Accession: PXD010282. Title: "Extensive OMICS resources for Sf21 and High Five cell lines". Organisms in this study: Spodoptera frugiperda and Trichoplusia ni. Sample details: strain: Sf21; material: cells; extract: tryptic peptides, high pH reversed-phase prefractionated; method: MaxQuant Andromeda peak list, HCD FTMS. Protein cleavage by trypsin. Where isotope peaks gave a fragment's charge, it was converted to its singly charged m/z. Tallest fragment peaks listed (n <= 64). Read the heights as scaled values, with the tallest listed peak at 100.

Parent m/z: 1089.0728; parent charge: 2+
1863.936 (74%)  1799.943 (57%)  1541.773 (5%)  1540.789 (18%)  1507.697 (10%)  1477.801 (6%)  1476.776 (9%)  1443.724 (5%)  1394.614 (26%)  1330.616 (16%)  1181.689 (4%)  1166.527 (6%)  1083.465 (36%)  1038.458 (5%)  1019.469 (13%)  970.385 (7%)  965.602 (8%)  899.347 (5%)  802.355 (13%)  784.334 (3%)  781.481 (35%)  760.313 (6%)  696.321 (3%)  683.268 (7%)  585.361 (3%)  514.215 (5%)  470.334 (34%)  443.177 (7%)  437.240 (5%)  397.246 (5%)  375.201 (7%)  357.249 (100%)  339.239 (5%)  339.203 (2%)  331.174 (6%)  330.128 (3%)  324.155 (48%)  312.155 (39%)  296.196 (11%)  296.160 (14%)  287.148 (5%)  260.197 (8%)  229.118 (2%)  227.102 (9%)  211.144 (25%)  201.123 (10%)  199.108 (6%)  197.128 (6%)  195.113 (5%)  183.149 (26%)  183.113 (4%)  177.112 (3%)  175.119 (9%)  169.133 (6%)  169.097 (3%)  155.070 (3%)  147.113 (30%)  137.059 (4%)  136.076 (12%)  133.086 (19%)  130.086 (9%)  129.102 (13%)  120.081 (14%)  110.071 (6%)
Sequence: ISLPPEPM[Oxidation]DTDALPVDIPIK
Reliability: 99%
Other candidates: n/a
Calculated mass: 2176.1337 Da; Error: -1.2 ppm; Backbone bonds with an ion: 10 of 19; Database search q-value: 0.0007; Precursor neutral mass: 2176.131 Da; Residues the ladder does not order: I1-S2, P4-E6, P7-D11, A12-L13, P14-V15
Explained peaks: 129.102: y1-H2O, 130.086: y1-NH3, 147.113: y1, 183.113: b2-H2O, 201.123: b2, 260.197: y2, 296.196: b3-H2O, 312.155: internal-PVD, 324.155: internal-PPE, 339.239: y3-H2O, 357.249: y3, 437.240: internal-LPPE, 470.334: y4, 585.361: y5, 683.268: internal-PPEPM[Oxidation]D, 781.481: y7, 965.602: y9, 1540.789: y14, 1799.943: y17-CH4SO, 1863.936: y17